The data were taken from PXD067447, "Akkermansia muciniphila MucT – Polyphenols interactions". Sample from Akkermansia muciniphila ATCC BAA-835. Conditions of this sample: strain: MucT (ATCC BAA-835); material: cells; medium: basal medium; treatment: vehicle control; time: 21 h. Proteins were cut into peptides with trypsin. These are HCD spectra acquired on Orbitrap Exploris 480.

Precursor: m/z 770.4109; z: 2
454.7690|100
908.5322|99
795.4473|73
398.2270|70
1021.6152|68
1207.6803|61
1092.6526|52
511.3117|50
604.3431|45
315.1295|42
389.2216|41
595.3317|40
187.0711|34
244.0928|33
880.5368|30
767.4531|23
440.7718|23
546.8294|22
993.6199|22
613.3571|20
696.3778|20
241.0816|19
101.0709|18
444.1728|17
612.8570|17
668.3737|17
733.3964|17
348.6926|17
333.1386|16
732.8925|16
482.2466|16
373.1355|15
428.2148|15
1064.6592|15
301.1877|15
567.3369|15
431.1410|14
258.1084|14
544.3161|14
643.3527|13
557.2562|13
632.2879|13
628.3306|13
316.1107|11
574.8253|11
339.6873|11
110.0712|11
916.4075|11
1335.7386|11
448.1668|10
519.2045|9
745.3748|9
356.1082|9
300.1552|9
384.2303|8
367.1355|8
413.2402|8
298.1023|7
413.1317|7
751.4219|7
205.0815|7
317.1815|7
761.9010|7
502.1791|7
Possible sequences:
#1 RTSHITVILADQEG	high
Monoisotopic mass: 1538.8053 Da
Intensity explained: 83%
From protein: Large ribosomal subunit protein uL22 (rplV, B2UMT4)
Residues: 99-112
Species: Akkermansia muciniphila
Assignments:
b8++	454.7690
b8+	908.5322
b7+	795.4473
b7++	398.2270
b9+	1021.6152
b11+	1207.6803
b10+	1092.6526
b9++	511.3117
b11++	604.3431
y3-H2O+	315.1295
b7-H2O++	389.2216
b5+	595.3317
y2-H2O+	187.0711
int. DQ	244.0928
a8+	880.5368
a7+	767.4531
b10++	546.8294
a9+	993.6199
b6+	696.3778
immonium Q	101.0709
int. ADQE	444.1728
b12++	668.3737
b13++ isotope	733.3964
y3+	333.1386
b13++	732.8925
b4+	482.2466
int. DQE	373.1355
int. LADQ	428.2148
a10+	1064.6592
a5+	567.3369
y4-NH3+	431.1410
int. QE	258.1084
y6+	632.2879
y3-NH3+	316.1107
immonium H	110.0712
b12+	1335.7386
y4+	448.1668
y5+	519.2045
y7+	745.3748
int. LAD	300.1552
int. ILAD	413.2402
y2+	205.0815
p-NH3++	761.9010
y5-NH3+	502.1791